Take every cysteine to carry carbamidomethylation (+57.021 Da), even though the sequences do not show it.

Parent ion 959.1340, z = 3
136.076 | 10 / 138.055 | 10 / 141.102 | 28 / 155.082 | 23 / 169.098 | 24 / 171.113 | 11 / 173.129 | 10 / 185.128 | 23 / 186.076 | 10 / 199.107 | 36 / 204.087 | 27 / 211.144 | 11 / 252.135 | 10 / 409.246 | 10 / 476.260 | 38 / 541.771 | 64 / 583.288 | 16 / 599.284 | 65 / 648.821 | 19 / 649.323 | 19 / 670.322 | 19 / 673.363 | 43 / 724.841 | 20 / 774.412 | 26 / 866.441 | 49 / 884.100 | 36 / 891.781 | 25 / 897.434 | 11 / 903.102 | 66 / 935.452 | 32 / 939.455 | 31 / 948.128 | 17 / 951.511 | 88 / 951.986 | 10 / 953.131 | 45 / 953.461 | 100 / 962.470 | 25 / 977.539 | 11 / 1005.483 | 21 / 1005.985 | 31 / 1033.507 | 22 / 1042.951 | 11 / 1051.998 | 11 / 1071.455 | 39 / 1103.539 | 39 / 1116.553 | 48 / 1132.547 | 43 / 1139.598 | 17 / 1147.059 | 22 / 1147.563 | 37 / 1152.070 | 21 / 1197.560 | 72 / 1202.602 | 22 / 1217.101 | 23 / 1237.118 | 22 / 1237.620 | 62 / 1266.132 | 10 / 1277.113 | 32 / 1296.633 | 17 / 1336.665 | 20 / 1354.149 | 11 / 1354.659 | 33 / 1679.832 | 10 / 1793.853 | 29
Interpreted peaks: 673.363 [y6], 774.412 [y7], 541.771 [y10^2], 1197.560 [y11], 599.284 [y11^2], 1296.633 [y12], 648.821 [y12^2], 1005.483 [y19^2], 1103.539 [y21^2], 1147.059 [y22^2], 1277.113 [y24^2], 884.100 [y25^3], 1354.149 [y26^2], 903.102 [y26^3], 935.452 [y27^3], 169.098 [b2], 583.288 [b6], 670.322 [b7], 866.441 [b9], 1793.853 [b18], 141.102 [a2], 953.131 [precursor-H2O^3], 953.461 [precursor-NH3^3], 155.082 [int PG], 171.113 [int TP-CO], 199.107 [int TP], 252.135 [int PGP], 136.076 [immonium Y], 649.323 [y12^2 isotope], 1005.985 [y19^2 isotope], 1147.563 [y22^2 isotope], 1354.659 [y26^2 isotope]
Match: APGPPYSPVPAESESLVN[Deamidated]GNHTPQTATR (highly likely, 85%)
Modifications: deamidation on N18
Monoisotopic mass: 2874.3784 Da
Mass error: +0.6 ppm
Cleavages seen: 12 of 27
Protein match: Pleckstrin homology-like domain family B member 1 (PHLDB1, Q86UU1)
Species: Homo sapiens
Measured neutral mass: 2874.380 Da
Order not shown by the fragments: P5-Y6, P8-V9, P10-L16, G19-H21, P23-R28

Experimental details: In terms of species, the sample is from Homo sapiens. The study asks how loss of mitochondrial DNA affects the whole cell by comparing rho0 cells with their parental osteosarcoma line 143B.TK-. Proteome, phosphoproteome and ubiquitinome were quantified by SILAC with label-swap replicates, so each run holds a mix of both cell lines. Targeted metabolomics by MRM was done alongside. Experimental condition: material: cells; strain: 143B.TK- and its rho0 derivative (mixed); method: SILAC labelling, Q Exactive; silac mix: rho0 cells versus parental 143B.TK- cells. Protein digestion was performed with trypsin. Fragmentation was done with HCD.